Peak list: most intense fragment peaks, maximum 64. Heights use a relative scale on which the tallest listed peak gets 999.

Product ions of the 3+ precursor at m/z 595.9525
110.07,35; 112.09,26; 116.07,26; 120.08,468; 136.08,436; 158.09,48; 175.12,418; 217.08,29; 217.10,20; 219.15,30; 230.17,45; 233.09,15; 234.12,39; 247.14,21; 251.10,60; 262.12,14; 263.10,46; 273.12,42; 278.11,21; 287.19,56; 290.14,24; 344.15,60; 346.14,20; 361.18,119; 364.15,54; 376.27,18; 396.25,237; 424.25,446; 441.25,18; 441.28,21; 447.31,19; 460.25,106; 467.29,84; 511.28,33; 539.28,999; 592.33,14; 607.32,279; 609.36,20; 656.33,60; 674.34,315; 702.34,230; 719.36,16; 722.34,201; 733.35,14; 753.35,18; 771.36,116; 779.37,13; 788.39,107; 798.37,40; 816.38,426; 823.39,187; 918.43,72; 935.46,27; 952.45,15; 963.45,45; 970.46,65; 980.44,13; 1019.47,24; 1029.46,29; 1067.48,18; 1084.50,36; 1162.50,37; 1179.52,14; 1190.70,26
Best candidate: [TMT6plex]-GHDYNFTDFVADR
Estimated confidence: very strong, 99%
Mods: a TMT 6/10/11-plex tag on the N-terminus | Calculated mass: 1784.8321 Da | Precursor error: +2.0 ppm | Share of listed intensity explained: 89% | Order taken from the database: none
Assignments:
b3: 539.28
Imm-F: 120.08
b2: 424.25
Imm-Y: 136.08
b5: 816.38
y1: 175.12
a4: 674.34
y5: 607.32
a2: 396.25
b4: 702.34
y6: 722.34
y7: 823.39
y3: 361.18
a5: 788.39
y4: 460.25
y8: 970.46
y3-NH3: 344.15
b1: 287.19
FTD internal: 364.15
y1-NH3: 158.09
DF internal: 263.10
intact tag: 230.17
b6: 963.45
y2-NH3: 273.12
b5-H2O: 798.37
NF-CO internal: 234.12
b8-NH3: 1162.50
y9: 1084.50
Imm-H: 110.07
a3: 511.28
FV-CO internal: 219.15
TD internal: 217.08
a6: 935.46
Imm-R-NH3: 112.09
y2: 290.14
YN internal: 278.11
FV internal: 247.14
FTD-H2O internal: 346.14
y9-NH3: 1067.48
y8-H2O: 952.45
NF internal: 262.12
b8: 1179.52

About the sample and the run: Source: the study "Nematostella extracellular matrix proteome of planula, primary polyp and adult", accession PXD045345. Taxon: Nematostella vectensis. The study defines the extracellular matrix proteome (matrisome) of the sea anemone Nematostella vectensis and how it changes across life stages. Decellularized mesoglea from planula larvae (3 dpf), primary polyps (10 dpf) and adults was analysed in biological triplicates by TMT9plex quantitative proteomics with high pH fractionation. Sample conditions: material: decellularized mesoglea (extracellular matrix). The digestion used trypsin. The instrument in this experiment was Q Exactive.